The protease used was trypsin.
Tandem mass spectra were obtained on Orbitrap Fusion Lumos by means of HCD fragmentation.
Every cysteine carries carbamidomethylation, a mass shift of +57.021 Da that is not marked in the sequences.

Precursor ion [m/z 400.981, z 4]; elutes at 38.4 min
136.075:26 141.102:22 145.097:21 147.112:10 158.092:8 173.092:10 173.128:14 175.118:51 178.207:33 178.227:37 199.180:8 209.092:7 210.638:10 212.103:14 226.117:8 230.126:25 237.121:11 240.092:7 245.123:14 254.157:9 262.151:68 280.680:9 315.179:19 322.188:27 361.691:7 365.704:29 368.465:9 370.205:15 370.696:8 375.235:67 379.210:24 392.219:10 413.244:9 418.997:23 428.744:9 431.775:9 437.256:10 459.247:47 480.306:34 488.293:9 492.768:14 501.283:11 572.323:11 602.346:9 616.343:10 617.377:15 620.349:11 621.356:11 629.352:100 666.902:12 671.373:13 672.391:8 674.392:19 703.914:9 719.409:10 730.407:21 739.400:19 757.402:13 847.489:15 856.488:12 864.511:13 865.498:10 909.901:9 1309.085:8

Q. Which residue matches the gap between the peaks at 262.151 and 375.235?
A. The separation is 113.084, consistent with leucine or isoleucine (L/I) at residue mass 113.084.

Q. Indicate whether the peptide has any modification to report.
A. Yes: a diglycine remnant of ubiquitin on K10.

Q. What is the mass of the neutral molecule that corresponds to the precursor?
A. (m/z − 1.00728) × 4 = 1599.895 Da.

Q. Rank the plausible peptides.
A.
#1 HPRPPATVQK(gg)LSR, probability 0.99

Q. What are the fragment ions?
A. 262.151: y2; 375.235: y3; 175.118: y1; 379.210: b7^2; 739.400: b7-18; 370.205: b7-18^2; 617.377: y4; 245.123: y2-17; 492.768: b9^2; 757.402: b7; 856.488: b8; 620.349: internal PRPPAT; 428.744: b8^2; 370.696: b7-17^2; 158.092: y1-17

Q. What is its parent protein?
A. Fibroblast growth factor receptor 4 (FGFR4, P22455), residues 399 to 411.

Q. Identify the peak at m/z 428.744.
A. For m/z 428.744, the assignment is b8^2: the first 8 residues (HPRPPATV), charge 2+.